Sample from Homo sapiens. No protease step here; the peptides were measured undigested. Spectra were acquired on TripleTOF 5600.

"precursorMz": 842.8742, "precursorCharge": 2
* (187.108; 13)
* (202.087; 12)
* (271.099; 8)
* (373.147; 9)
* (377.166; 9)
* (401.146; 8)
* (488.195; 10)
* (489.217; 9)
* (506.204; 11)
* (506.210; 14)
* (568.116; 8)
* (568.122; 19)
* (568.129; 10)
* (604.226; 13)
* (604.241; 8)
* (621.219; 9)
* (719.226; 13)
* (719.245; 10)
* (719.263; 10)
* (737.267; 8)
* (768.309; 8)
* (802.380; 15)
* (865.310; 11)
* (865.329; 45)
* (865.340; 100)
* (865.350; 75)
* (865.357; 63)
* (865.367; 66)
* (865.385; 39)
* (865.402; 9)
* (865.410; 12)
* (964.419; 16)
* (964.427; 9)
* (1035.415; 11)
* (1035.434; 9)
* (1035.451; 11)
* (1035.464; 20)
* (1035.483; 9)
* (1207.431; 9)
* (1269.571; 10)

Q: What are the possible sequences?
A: DVSNSFAVPFDEDDK (confidence 99%)

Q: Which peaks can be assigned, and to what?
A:
865.357	y_7
1035.464	y_9
802.380	b_8-H2O
506.210	y_4
187.108	a_2
604.226	int PFDED
1269.571	y_11
488.195	y_4-H2O
377.166	y_3
964.427	y_8
768.309	y_6

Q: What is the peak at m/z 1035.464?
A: For m/z 1035.464, the assignment is y_9: the last 9 residues (AVPFDEDDK), charge 1+.

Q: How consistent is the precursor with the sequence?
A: Compared with the calculated m/z (842.8705), the error amounts to +4.4 ppm.

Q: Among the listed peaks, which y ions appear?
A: y3, y4, y6, y7, y8, y9 and y11.

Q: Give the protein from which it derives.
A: 26S proteasome non-ATPase regulatory subunit 7 (PSMD7, P51665), residues 49 to 63.